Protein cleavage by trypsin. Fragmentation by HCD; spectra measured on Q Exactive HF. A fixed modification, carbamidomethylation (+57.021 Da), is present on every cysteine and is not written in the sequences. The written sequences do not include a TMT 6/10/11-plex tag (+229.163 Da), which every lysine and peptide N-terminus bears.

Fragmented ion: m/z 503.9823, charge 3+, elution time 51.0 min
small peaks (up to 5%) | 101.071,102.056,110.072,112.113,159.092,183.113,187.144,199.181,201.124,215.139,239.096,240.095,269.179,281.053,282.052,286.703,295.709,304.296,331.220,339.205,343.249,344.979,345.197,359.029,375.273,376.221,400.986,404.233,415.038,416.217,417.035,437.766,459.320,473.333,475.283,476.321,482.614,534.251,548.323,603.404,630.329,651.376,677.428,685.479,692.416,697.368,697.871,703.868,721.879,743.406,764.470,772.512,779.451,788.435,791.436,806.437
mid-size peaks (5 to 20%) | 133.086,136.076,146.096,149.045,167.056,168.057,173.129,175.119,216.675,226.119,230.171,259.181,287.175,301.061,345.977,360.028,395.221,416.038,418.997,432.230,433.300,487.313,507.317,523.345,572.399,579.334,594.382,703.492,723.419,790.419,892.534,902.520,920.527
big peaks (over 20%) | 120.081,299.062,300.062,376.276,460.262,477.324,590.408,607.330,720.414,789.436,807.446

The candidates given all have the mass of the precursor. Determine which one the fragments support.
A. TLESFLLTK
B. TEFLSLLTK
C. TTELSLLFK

B. Matched b and y ion counts: 8 for A, 11 for B and 3 for C.

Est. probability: 99%
Labelled peaks: 376.276 is y1, 477.324 is y2, 590.408 is y3, 295.709 is y3++, 703.492 is y4, 331.220 is b1, 460.262 is b2, 607.330 is b3, 720.414 is b4, 807.446 is b5, 920.527 is b6, 572.399 is y3-H2O, 286.703 is y3-H2O++, 685.479 is y4-H2O, 772.512 is y5-H2O, 789.436 is b5-H2O, 902.520 is b6-H2O, 579.334 is a3, 692.416 is a4, 779.451 is a5, 892.534 is a6, 173.129 is LS-CO internal, 183.113 is LS-H2O internal, 187.144 is LT-CO internal, 201.124 is LS internal, 215.139 is LT internal, 102.056 is imm. E, 120.081 is imm. F, 230.171 is intact tag